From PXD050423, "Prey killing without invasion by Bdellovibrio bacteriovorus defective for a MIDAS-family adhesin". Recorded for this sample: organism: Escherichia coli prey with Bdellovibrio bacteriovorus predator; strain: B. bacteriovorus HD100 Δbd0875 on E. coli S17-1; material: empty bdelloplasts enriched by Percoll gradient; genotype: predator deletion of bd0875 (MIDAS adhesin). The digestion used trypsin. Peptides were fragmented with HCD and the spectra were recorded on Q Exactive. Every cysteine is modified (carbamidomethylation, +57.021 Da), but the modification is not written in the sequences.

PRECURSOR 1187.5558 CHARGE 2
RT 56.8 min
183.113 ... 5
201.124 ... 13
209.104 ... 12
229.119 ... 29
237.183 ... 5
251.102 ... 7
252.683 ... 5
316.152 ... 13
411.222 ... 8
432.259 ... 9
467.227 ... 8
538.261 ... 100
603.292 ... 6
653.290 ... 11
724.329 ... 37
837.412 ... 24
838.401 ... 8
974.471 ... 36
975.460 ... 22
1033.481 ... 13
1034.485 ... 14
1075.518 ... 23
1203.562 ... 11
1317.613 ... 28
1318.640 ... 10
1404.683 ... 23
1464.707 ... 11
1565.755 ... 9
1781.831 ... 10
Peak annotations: y_3 +YER 467.227, y_4 +A 538.261, y_5 +D 653.290, y_6 +A 724.329, y_7 +L 837.412, y_8 +H 974.471, y_9 +T 1075.518, y_10 +Q 1203.562, y_11 +N 1317.613, y_12 +F 1464.707, y_13 +T 1565.755, y_15 +SE 1781.831, b_2 +LD 229.119, b_4-H2O 411.222, a_2 201.124, internal SY 251.102, internal DLS 316.152
Top candidate: LDLSYSETFNQTHLADAYER as its M+1 isotope
Reliability: 0.90
Alternatives: n/a
Share of listed intensity explained: 74%
Neutral mass: 2373.097 Da (M+1 peak)
Stretches of unproven order: L1-D2, L3-Y5, S6-E7, Y18-R20